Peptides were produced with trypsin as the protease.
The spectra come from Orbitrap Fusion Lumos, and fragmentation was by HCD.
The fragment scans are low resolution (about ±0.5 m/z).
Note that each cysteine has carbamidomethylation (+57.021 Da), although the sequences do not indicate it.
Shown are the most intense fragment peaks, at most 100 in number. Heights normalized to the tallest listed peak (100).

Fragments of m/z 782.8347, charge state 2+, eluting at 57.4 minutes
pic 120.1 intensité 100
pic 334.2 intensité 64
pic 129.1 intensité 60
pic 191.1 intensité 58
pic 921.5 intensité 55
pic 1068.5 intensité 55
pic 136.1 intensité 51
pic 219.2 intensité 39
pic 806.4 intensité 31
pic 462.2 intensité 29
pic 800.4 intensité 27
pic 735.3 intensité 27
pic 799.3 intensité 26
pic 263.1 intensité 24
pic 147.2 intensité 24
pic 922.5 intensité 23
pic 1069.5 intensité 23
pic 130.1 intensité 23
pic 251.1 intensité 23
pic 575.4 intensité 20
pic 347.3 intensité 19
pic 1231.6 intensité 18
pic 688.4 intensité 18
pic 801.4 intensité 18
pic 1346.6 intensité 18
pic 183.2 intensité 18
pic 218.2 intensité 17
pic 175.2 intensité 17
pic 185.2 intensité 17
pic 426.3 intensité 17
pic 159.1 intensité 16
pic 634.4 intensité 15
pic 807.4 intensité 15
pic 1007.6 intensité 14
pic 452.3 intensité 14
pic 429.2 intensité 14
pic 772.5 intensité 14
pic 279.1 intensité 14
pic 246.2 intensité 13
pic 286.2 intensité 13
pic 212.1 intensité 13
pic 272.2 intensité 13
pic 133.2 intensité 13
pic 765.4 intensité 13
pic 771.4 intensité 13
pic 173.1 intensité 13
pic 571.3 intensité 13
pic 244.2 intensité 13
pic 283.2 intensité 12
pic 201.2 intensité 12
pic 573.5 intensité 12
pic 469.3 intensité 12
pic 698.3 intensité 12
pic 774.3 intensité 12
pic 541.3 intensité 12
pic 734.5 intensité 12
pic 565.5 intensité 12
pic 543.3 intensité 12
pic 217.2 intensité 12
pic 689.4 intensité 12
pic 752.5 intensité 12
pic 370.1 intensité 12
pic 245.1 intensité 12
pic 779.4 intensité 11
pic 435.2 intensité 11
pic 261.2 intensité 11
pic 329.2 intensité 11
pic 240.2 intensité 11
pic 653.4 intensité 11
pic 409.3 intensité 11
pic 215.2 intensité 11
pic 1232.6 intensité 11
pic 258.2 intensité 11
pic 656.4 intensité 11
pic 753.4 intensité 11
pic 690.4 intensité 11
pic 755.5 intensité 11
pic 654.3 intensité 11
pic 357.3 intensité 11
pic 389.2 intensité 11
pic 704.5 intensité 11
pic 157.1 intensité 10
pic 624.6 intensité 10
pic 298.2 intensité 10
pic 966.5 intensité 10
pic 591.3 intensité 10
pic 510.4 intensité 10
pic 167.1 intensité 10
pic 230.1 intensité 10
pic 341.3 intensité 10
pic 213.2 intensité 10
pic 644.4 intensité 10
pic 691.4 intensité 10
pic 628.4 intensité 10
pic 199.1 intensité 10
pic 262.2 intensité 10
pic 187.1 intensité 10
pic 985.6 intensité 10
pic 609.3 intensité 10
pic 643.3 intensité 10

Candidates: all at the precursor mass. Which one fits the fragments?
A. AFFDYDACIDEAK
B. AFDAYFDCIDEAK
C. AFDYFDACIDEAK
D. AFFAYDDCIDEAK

C (AFDYFDACIDEAK). Matched b and y fragment ions: 11 for A, 10 for B, 14 for C and 8 for D.

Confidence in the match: 99%
Interpreted peaks: 120.1 -> immonium F, 334.2 -> b3, 129.1 -> y1-H2O, 191.1 -> a2, 921.5 -> y8, 1068.5 -> y9, 136.1 -> immonium Y, 219.2 -> b2, 806.4 -> y7, 462.2 -> y4, 735.3 -> y6, 147.2 -> y1, 922.5 -> y8 13C, 1069.5 -> y9 13C, 575.4 -> y5, 347.3 -> y3, 1231.6 -> y10, 1346.6 -> y11, 218.2 -> y2, 807.4 -> y7 13C, 201.2 -> b2-H2O or y2-NH3, 469.3 -> a4, 329.2 -> y3-H2O, 1232.6 -> y10 13C, 644.4 -> b5